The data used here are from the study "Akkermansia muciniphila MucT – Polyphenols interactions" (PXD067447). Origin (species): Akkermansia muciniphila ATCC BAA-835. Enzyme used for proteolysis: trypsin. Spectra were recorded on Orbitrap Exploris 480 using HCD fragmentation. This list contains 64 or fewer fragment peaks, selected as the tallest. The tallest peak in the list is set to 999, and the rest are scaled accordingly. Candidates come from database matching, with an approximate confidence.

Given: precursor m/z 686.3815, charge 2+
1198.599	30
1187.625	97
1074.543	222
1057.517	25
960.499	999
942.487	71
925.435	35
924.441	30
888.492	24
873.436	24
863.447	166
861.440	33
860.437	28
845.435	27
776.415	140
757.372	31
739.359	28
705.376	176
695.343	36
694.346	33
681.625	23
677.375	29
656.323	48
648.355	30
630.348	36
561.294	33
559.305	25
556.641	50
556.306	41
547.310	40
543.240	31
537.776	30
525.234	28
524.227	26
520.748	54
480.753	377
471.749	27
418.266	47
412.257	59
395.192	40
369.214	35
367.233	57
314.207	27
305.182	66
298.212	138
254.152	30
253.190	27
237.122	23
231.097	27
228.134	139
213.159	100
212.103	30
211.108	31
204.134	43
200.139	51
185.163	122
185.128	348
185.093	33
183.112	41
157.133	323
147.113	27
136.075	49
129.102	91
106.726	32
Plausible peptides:
- AILNPSAGTELTGK	confident
Monoisotopic mass: 1370.7405 Da
Mass error: +5.8 ppm
Bond coverage: 12 of 13
From protein: Glutamine-dependent NAD(+) synthetase (nadE, B2UPI0)
Fragment annotation: 960.50 y10, 480.75 y10 2+, 185.13 b2, 157.13 a2, 1074.54 y11, 705.38 y7, 863.45 y9, 776.42 y8, 228.13 internal LN, 298.21 b3, 1187.63 y12, 129.10 y1-H2O, 942.49 y10-H2O, 305.18 y3, 412.26 b4, 200.14 internal LN-CO, 418.27 y4, 204.13 y2, 547.31 y5, 630.35 y6-H2O, 185.09 internal PS, 543.24 internal PSAGTE, 212.10 internal NP, 648.36 y6, 537.78 y11 2+, 677.38 precursor-H2O 2+, 147.11 y1, 471.75 y10-H2O 2+, 231.10 internal TE, 845.44 y9-H2O, 1057.52 y11-NH3